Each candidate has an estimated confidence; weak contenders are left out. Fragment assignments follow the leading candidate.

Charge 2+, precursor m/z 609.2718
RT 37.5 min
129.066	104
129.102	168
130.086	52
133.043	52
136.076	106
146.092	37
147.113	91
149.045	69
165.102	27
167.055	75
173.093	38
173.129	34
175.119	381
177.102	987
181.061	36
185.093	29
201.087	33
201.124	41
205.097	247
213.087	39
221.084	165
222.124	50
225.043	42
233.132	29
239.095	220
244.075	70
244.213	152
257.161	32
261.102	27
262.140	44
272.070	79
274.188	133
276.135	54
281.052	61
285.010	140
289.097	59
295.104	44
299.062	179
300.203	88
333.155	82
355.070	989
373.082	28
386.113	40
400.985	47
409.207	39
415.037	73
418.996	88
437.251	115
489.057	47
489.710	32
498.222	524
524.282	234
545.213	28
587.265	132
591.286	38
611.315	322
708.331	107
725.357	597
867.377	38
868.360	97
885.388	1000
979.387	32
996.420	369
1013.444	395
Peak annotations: 175.119: y1 +R, 274.188: y2 +V, 437.251: y3 +Y, 524.282: y4 +S, 611.315: y5 +S, 725.357: y6 +N, 885.388: y7 +C(+57.02), 1013.444: y8 +Q, 205.097: b2 +GF, 333.155: b3 +Q, 257.161: y2-NH3, 708.331: y6-NH3, 867.377: y7-H2O, 868.360: y7-NH3, 996.420: y8-NH3, 498.222: y8-H2O(2+), 177.102: a2, 261.102: internal-QC(+57.02)-CO, 276.135: internal-FQ, 289.097: internal-QC(+57.02), 133.043: imm(C(cam)), 136.076: imm(Y)
Putative peptide: GFQC(+57.02)NSSYVR
Chance of being right: 99%
Other contenders: none found
PTMs: carbamidomethylation on C4
Molecular formula: C51H76N16O17S
Monoisotopic mass: 1216.5295 Da
Error: -0.4 ppm
Cleavages seen: 8 of 9
Source protein: Coatomer subunit beta (EHI_027720, A0A8U0WPC9)
Organism: Entamoeba histolytica
Neutral mass: 1216.529 Da
Residues whose order the peaks leave open: G1-F2

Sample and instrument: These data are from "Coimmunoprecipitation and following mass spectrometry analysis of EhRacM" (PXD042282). Sample source (organism): Entamoeba histolytica HM-1:IMSS. The study asks which proteins bind the Rho small GTPase EhRacM, a negative regulator of macropinocytosis in Entamoeba histolytica. HA-tagged EhRacM and an empty HA vector (mock) were expressed in trophozoites, crosslinked, and immunoprecipitated with anti-HA. Three independent co-IP pairs were analysed by shotgun proteomics. The sample: strain: HM-1:IMSS; material: trophozoites; genotype: HA-EhRacM overexpression; treatment: DSP crosslinking; medium: BIS medium; extract: anti-HA co-immunoprecipitation eluate. Digested with trypsin. Mass spectrometer: Orbitrap Fusion Lumos.